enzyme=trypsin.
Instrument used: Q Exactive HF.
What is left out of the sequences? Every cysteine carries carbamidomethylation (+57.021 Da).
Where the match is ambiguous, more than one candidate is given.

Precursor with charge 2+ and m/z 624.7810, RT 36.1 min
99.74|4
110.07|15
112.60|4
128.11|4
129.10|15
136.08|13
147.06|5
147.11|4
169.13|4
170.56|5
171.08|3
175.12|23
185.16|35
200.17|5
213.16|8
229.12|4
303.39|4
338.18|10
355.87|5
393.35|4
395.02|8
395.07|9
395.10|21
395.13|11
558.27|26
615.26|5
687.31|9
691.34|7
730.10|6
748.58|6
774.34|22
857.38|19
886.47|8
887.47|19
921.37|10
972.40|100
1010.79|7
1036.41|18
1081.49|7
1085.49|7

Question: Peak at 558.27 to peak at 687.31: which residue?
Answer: Taking the difference yields 129.04, in agreement with glutamate (E), residue mass 129.04.

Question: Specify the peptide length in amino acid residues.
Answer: Its length is 10 residues.

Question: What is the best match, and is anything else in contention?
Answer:
- VLDM[Oxidation]SEGYYR | confident, 99%

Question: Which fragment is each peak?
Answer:
136.08 → imm(Y)
175.12 → y1
185.16 → a2
213.16 → b2
338.18 → y2
558.27 → y4
687.31 → y5
774.34 → y6
857.38 → y7-CH4SO
921.37 → y7
972.40 → y8-CH4SO
1036.41 → y8
1085.49 → y9-CH4SO

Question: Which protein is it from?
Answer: Fibrillar collagen NC1 domain-containing protein (A0A3Q0KUI3), residues 1368 to 1377 (shared; other genes: 1).

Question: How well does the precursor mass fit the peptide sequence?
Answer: From the calculated m/z, 624.7819, an error of -1.4 ppm follows.